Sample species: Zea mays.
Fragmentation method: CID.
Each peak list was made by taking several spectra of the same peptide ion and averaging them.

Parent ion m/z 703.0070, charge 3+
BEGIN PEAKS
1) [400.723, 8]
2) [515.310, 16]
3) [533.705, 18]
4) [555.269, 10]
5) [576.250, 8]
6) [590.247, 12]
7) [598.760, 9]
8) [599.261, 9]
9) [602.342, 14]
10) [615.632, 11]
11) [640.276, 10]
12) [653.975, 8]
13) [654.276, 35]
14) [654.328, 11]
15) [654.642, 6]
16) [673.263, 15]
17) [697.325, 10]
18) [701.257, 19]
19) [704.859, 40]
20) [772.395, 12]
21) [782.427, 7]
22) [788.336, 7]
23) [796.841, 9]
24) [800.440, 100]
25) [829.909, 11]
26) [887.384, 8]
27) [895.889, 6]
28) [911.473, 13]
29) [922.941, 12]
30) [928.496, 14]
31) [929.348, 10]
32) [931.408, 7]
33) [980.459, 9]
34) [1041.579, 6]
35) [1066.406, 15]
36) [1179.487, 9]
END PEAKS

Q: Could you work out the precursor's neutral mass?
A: With 1.00728 as the proton mass, (m/z − 1.00728) × 3 = 2105.999 Da.

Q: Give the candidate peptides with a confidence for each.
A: {"FDWDHPMHLQPTSPTAVK": "firm"}

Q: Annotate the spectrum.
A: 400.723 = y8++, 515.310 = y5+, 533.705 = b8++, 555.269 = internal PTSPTA, 590.247 = b9++, 602.342 = y6+, 615.632 = y16+++, 653.975 = y17+++, 654.276 = b10++, 673.263 = a5+, 697.325 = precursor-NH3+++, 701.257 = b5+, 772.395 = y14++, 782.427 = y8-H2O+, 796.841 = b13++, 800.440 = y8+, 829.909 = y15++, 895.889 = b15++, 911.473 = y9-NH3+, 922.941 = y16++, 928.496 = y9+, 929.348 = b7+, 931.408 = b16++, 980.459 = y17++, 1041.579 = y10+, 1066.406 = b8+, 1179.487 = b9+